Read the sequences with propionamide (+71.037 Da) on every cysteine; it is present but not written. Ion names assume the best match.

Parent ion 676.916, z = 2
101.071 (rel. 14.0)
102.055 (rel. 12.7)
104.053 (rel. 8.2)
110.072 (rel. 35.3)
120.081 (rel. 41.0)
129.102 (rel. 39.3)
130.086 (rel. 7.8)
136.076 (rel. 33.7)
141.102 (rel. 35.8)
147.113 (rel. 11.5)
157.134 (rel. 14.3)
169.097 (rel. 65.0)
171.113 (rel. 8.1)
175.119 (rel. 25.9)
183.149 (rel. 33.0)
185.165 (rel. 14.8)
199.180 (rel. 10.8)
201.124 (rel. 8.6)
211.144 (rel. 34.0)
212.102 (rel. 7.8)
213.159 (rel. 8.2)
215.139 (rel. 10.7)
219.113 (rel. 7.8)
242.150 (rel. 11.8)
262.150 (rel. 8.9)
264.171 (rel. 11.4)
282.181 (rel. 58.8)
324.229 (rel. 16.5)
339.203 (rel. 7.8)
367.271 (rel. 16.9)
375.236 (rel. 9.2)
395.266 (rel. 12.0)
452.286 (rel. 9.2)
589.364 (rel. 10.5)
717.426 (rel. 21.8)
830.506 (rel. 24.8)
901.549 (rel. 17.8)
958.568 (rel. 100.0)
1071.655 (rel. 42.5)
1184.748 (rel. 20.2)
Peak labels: y1 175.12, y2 262.15, y3 375.24, y5 589.36, y6 717.43, y7 830.51, y8 901.55, y9 958.57, y10 1071.66, y11 1184.75, b2 169.10, b3 282.18, b4 395.27, b5 452.29, b3-H2O 264.17, a2 141.10, a4 367.27, internal LG 171.11, internal PL-CO 183.15, internal LS 201.12, internal PL 211.14, internal TL 215.14, internal LQ 242.15, internal PLL 324.23, immonium Q 101.07
Rank 1: APLLGALQTLLSR (prob. 0.99)
Formula: C61H109N17O17
Calculated mass: 1351.8187 Da
Backbone bonds with an ion: 10 of 12
From protein: BCL2 like 13 (BCL2L13, A0AAA9SC71)

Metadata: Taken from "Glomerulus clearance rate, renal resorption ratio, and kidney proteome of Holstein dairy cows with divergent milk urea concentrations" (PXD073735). The analysed material came from Bos taurus. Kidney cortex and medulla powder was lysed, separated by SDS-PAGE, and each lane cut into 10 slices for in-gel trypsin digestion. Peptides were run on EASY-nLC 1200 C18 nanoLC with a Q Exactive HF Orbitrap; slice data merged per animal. Conditions of this sample: strain: German Holstein; material: kidney cortex and medulla; medium: total mixed ration, 15% crude protein. The sample was digested using trypsin. MS/MS acquired on Q Exactive HF.